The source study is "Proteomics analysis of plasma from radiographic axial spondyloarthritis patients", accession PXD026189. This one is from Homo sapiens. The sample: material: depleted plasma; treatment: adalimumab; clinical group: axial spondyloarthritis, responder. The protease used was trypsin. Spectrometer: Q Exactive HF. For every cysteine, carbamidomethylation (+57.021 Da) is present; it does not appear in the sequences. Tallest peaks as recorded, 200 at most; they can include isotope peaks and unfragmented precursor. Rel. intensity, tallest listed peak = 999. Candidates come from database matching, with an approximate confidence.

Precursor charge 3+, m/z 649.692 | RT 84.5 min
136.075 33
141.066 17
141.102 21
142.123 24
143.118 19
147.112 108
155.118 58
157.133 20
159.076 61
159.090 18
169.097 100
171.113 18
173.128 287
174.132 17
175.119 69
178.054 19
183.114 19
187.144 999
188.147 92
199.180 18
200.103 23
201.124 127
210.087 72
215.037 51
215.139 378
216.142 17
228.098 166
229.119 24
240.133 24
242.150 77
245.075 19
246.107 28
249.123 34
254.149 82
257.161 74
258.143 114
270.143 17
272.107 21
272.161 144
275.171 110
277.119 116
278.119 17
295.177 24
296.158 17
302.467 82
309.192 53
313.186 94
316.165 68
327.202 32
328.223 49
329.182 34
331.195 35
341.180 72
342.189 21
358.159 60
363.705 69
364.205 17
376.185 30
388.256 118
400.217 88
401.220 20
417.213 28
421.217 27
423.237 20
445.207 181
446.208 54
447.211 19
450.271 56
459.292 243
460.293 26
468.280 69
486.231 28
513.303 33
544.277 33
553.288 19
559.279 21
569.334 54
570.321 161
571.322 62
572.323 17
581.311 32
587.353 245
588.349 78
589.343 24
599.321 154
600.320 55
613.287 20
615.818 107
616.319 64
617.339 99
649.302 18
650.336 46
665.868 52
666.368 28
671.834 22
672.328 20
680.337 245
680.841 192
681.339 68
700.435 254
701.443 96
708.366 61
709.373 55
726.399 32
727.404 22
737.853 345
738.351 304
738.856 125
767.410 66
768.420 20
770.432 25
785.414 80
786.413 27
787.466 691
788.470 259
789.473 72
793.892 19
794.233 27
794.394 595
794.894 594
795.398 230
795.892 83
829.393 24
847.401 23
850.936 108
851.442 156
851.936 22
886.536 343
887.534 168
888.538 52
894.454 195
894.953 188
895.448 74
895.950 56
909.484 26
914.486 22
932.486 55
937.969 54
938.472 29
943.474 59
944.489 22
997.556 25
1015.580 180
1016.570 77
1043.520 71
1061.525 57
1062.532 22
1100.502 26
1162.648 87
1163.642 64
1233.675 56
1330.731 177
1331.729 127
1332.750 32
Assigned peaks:
mz,ion
141.066,int GT-18
141.102,int PA-28
143.118,int LG-28
147.112,y1
159.076,int GT
169.097,int PA
171.113,int LG
173.128,int SL-28
174.132,int SL-28 13C
183.114,int SL-18
187.144,a2
188.147,a2 13C
200.103,int QA
201.124,int SL
215.139,b2
216.142,b2 13C
229.119,int EV
242.150,int LQ
249.123,int FE-28
254.149,int LGT-18
257.161,y2-18
258.143,y2-17
272.161,int LGT
275.171,y2
277.119,int FE
278.119,int FE 13C
313.186,int LQA
316.165,int PAF
328.223,b3
329.182,int SLQ
376.185,int FEV
388.256,y3
400.217,int SLQA
401.220,int SLQA 13C
445.207,int PAFE
446.208,int PAFE 13C
447.211,int PAFE 13C2
459.292,y4
460.293,y4 13C
468.280,b5-18
544.277,int PAFEV
570.321,y5-17
571.322,y5-17 13C
572.323,y5-17 13C2
587.353,y5
599.321,b6-18
600.320,b6-18 13C
617.339,b6
665.868,y12^2
666.368,y12^2 13C
700.435,y6
701.443,y6 13C
767.410,b8-18
768.420,b8-18 13C
770.432,y7-17
785.414,b8
786.413,b8 13C
787.466,y7
788.470,y7 13C
789.473,y7 13C2
886.536,y8
887.534,y8 13C
888.538,y8 13C2
914.486,b9-18
932.486,b9
997.556,y9-18
1015.580,y9
1043.520,b10-18
1061.525,b10
1062.532,b10 13C
1162.648,y10
1163.642,y10 13C
1233.675,y11
1330.731,y12
1331.729,y12 13C
Hits:
1. TILGTMPAFEVSLQALQK [0.99]
Modifications: none | Calculated monoisotopic mass: 1946.0547 Da | Intensity explained: 58% | Cleavages seen: 14 of 17 | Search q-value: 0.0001 | Residues whose order the peaks leave open: T1-I2, G4-M6